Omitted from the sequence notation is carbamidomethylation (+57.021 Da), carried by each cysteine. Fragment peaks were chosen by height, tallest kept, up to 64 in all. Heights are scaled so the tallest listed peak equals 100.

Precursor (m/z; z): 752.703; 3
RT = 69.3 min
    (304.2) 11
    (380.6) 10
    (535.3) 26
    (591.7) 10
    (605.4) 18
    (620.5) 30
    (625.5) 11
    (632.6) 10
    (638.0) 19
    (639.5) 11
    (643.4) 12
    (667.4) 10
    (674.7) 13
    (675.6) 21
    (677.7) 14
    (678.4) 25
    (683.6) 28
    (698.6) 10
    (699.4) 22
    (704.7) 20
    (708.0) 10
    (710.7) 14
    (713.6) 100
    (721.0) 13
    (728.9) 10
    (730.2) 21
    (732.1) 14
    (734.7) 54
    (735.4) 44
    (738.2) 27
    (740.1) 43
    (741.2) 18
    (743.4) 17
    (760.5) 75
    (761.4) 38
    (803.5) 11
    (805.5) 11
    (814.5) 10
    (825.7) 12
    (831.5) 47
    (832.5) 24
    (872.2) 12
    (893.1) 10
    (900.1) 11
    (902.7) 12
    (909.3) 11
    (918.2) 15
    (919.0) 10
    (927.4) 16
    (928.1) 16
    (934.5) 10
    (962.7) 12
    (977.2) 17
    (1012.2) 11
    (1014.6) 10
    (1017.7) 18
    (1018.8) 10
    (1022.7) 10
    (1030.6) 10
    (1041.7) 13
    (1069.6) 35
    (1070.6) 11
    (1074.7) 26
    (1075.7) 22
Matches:
  HSQMFFAGYIGDAAPFLVER - 0.99
PTMs: none | Calculated monoisotopic mass: 2255.0834 Da | Explained intensity: 45% | Cleavages seen: 9 of 19 | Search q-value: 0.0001 | Species: Trypanosoma brucei | Stretches of unproven order: H1-F6, A7-Y9, P15-V18
Fragment ions: y2 at 304.2; y6 at 760.5; y7 at 831.5; y8 at 902.7; y9 at 1017.7; y10 at 1074.7; y14++ at 740.1; b9 at 1069.6; b9++ at 535.3; b11++ at 620.5; b13++ at 713.6; b18++ at 977.2; b19++ at 1041.7; y7-NH3 at 814.5; y6 13C at 761.4; y7 13C at 832.5; y9 13C at 1018.8; b9 13C at 1070.6; y10 13C at 1075.7

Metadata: The sample originates from Trypanosoma brucei brucei TREU927. Enzymatic digestion was performed using trypsin. Measured on LTQ Orbitrap Elite. MS2 resolution: low (0.5 m/z tolerance).